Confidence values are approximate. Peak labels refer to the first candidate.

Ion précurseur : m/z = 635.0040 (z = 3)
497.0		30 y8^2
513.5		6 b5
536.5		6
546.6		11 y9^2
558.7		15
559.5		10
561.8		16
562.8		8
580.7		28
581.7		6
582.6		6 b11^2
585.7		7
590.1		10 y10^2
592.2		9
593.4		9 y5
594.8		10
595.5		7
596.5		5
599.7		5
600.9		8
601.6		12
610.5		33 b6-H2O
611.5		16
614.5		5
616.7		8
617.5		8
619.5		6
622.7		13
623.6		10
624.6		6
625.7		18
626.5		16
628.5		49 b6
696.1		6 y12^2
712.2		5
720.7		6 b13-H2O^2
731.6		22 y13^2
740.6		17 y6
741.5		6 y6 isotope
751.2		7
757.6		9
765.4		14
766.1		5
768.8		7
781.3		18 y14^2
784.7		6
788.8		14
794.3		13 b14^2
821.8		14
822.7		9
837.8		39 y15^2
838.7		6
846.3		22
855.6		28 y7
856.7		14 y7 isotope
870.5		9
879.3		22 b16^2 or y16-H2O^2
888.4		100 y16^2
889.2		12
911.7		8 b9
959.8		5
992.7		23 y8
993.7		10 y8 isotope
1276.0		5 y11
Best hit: KTLVADPSVHDFFEGLK (0.99)
Molecular formula: C88H135N21O26 | Theoretical neutral mass: 1901.9887 Da | Matched intensity: 55% | Bond coverage: 13 of 16 | Precursor neutral mass: 1901.990 Da | Residues the ladder does not order: F13-E14, G15-K17

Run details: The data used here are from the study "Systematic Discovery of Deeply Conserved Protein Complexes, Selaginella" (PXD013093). Taxonomy: Selaginella moellendorffii. Recorded for this sample: run type: fraction series; material: green tissue; extract: native protein extract, size exclusion chromatography; fraction: SEC fraction 26. The proteins underwent trypsin digestion. The experiment used Orbitrap Fusion Lumos as its mass spectrometer. Low-resolution MS/MS; allow 0.5 m/z on fragment masses.